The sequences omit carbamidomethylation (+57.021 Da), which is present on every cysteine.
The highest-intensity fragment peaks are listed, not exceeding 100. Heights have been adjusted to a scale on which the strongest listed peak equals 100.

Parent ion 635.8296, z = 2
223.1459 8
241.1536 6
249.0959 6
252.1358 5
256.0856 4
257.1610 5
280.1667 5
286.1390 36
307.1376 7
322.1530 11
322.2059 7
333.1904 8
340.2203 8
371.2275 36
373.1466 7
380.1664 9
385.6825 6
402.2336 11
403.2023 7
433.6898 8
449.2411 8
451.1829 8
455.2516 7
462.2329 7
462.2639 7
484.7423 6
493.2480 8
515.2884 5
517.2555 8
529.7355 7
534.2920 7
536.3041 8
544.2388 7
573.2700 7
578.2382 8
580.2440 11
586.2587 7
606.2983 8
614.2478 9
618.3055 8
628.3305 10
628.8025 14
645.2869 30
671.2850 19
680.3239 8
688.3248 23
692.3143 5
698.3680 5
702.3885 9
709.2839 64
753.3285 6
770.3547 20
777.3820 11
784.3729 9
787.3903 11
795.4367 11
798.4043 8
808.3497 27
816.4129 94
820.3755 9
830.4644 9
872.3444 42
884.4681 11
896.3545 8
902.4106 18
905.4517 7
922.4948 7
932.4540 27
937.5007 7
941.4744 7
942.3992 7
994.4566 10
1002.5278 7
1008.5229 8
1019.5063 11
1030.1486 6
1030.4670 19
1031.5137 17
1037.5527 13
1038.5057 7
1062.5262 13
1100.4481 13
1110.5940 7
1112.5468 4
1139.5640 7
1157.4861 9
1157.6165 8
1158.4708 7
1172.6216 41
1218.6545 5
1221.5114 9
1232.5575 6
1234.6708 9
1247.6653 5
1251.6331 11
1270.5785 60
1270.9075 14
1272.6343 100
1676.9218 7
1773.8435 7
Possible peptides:
1. [+26.0157]-ITVDPTTDGPTK (35%)
2. other (65%)
Neutral mass: 1269.645 Da
Ions assigned: {"b2-H2O+": 223.1459, "b2+": 241.1536, "b3+": 340.2203, "y4+": 402.2336, "b4+": 455.2516, "y5+": 517.2555, "b5-H2O+": 534.2920, "y6+": 618.3055, "y8-H2O+": 798.4043, "y8+": 816.4129}

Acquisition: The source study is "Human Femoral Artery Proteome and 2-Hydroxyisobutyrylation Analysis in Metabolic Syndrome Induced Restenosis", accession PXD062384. Sample: Homo sapiens. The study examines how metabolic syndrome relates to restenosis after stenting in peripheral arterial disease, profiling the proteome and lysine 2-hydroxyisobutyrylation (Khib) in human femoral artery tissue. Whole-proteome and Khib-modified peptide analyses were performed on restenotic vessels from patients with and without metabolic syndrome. Protein cleavage by trypsin. These spectra were measured on timsTOF Pro. Fragment m/z values are singly charged equivalents where a charge could be assigned, and as recorded otherwise.